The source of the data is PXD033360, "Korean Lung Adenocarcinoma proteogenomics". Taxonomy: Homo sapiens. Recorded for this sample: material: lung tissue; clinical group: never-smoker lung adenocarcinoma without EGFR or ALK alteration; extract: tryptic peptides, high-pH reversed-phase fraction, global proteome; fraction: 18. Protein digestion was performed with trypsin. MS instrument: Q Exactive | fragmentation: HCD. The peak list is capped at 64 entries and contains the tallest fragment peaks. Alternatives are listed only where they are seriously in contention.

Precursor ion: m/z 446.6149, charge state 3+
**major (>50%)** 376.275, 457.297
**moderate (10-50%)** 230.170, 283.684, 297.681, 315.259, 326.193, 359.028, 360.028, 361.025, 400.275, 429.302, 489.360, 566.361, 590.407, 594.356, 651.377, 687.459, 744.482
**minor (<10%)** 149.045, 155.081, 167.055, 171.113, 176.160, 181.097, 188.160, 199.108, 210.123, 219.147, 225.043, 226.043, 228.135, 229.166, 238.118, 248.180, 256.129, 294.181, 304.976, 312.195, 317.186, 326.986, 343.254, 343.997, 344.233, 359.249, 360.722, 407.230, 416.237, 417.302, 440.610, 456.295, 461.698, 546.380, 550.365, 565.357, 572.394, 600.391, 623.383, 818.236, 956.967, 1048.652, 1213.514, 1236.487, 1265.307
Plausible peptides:
1) (+229.16)-IGGHGPTLK(+229.16) - 99%
Molecular formula: C55[13C]8H106N14[15N]2O15 | Monoisotopic mass: 1336.8233 Da | Precursor mass error: -0.3 ppm | Bond coverage: 8 of 8 | Protein match: Thioredoxin reductase 1, cytoplasmic (TXNRD1, Q16881) | Residues: 130-138 | Precursor neutral mass: 1336.823 Da | Stretches of unproven order: none
Annotated peaks: {"376.275": "y1", "489.360": "y2", "590.407": "y3", "687.459": "y4", "344.233": "y4++", "744.482": "y5", "343.254": "b1", "400.275": "b2", "457.297": "b3", "594.356": "b4", "297.681": "b4++", "651.377": "b5", "326.193": "b5++", "359.249": "y1-NH3", "572.394": "y3-H2O", "317.186": "b5-H2O++", "416.237": "b7-H2O++", "315.259": "a1", "429.302": "a3", "566.361": "a4", "623.383": "a5", "440.610": "precursor-H2O+++", "155.081": "internal GP", "171.113": "internal PT-CO", "181.097": "internal PT-H2O", "199.108": "internal PT", "238.118": "internal GPT-H2O", "256.129": "internal GPT", "230.170": "whole tag"}